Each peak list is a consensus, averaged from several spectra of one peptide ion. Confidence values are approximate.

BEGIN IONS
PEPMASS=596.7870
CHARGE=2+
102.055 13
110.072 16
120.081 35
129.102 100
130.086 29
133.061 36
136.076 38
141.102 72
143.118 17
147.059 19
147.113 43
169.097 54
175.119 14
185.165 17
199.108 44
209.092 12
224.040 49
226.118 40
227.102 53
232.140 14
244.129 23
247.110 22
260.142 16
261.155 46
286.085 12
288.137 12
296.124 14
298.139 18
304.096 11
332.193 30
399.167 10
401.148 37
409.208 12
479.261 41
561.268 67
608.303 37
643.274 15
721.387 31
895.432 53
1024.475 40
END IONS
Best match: APEC(pam)IEFANK (very high, 99%)
Formula: C52H81N13O17S
Monoisotopic mass: 1191.5594 Da
Bond coverage: 9 of 9
From protein: 3,4-dihydroxy-2-butanone 4-phosphate synthase (ribB, P0A7J0)
Taxon: Escherichia coli
Fragment annotation:
129.102 y1-H2O
141.102 a2
561.268 y9 2+
169.097 b2
227.102 internal-PE
895.432 y7
261.155 y2
199.108 internal-PE-CO
147.113 y1
479.261 y4
1024.475 y8
608.303 y5
401.148 internal-PEC(pam)
120.081 Imm-F
721.387 y6
332.193 y3
130.086 y1-NH3
244.129 y2-NH3
298.139 b3
260.142 internal-C(pam)I-CO
643.274 internal-PEC(pam)IE
102.055 Imm-E
286.085 internal-EC(pam)-H2O
288.137 internal-C(pam)I
209.092 internal-PE-H2O
304.096 internal-EC(pam)

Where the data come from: The sample was prepared from Escherichia coli. The data were collected using HCD fragmentation.